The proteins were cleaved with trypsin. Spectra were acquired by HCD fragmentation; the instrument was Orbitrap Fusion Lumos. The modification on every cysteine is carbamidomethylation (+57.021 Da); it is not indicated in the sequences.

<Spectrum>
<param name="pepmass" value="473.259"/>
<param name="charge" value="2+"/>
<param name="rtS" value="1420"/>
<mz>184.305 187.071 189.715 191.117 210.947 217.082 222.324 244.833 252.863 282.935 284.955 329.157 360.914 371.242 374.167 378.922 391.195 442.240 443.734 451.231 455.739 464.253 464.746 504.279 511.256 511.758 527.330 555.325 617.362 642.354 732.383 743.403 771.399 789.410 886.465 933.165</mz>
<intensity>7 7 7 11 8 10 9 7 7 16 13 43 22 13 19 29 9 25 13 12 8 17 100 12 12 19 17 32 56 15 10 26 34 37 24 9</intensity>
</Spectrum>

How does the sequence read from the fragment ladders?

Neutral mass 944.503 Da (precursor m/z 473.259, 2+).

y ladder, starting at 19.018 for water plus a proton, read from the C-terminus:
y ion 391.195: +372.177 = tentatively W + W
y ion 504.279: +113.084 = L/I
y ion 617.362: +113.083 = L/I
y ion 732.383: +115.021 = D
y ion 789.410: +57.027 = G
How far from the last y ion to MH+? 156.10 = R

b ladder (N-terminus first), start = proton (1.007):
b ion 329.157: +328.150 = an unassigned stretch
b ion 442.240: +113.083 = L/I
b ion 555.325: +113.085 = L/I
b ion 642.354: +87.029 = S
b ion 771.399: +129.045 = E
Gap from the last b ion to MH+ - H2O: 156.10 = R

It matches RGDLISER, which is 944.504 Da by calculation. Note that the steps do not separate L from I.

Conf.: very high
Assigned peaks: 217.082 = int. SE; 329.157 = b3; 374.167 = y3-NH3; 391.195 = y3; 442.240 = b4; 464.253 = precursor-H2O²⁺; 464.746 = precursor-NH3²⁺; 504.279 = y4; 527.330 = a5; 555.325 = b5; 617.362 = y5; 642.354 = b6; 732.383 = y6; 743.403 = a7; 771.399 = b7; 789.410 = y7